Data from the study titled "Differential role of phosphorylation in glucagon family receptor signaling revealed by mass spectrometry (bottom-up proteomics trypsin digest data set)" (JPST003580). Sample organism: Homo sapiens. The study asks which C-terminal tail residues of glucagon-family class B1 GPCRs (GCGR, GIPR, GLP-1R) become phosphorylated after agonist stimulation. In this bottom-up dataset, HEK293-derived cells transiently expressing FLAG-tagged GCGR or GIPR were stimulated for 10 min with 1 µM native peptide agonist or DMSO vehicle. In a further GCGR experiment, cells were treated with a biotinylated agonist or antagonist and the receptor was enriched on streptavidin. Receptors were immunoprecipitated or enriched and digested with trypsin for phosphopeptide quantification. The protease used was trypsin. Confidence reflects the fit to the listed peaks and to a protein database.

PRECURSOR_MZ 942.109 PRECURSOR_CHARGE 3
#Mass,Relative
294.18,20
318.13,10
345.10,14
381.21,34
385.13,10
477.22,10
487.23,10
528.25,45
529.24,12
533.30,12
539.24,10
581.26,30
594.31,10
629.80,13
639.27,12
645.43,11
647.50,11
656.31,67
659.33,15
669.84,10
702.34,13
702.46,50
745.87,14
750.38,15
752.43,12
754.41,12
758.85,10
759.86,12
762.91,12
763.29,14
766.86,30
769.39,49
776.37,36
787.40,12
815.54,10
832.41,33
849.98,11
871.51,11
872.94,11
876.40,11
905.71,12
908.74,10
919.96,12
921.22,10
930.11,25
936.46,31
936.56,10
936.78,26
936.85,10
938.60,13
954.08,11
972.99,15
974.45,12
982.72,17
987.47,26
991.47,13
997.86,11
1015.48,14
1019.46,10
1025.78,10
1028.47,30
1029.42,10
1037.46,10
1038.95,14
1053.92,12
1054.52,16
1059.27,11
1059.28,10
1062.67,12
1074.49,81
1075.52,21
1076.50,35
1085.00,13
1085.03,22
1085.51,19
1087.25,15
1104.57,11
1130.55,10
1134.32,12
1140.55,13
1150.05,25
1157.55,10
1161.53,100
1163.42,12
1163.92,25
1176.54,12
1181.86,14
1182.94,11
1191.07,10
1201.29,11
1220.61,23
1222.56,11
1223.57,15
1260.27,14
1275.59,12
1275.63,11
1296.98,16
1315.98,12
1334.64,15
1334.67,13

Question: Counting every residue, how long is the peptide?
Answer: The peptide is 24 residues long.

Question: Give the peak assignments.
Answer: 294.18 (y2); 381.21 (y3); 528.25 (y4); 656.31 (y5); 769.39 (y6); 987.47 (y7); 1074.49 (y8); 1161.53 (y9); 581.26 (y9++); 1019.46 (y17++); 991.47 (b9); 1104.57 (b10); 1334.64 (b12); 832.41 (b15++); 1028.47 (b18++); 1085.00 (b19++); 1222.56 (b21++); 639.27 (y5-NH3); 529.24 (y8-NH3++); 974.45 (b9-NH3); 487.23 (b9-H2O++); 594.31 (b11-H2O++); 702.34 (b13-H2O++); 766.86 (b14-H2O++); 1076.50 (b19-NH3++); 1140.55 (b20-NH3++); 318.13 (internal TES); 1085.51 (b19++ isotope)

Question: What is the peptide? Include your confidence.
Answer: KIDLDSDGFLTESELSSW(diox)IQM(ox)SFK (good, 90%)

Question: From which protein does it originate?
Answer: Reticulocalbin-2 (RCN2, Q14257), residues 72 to 95.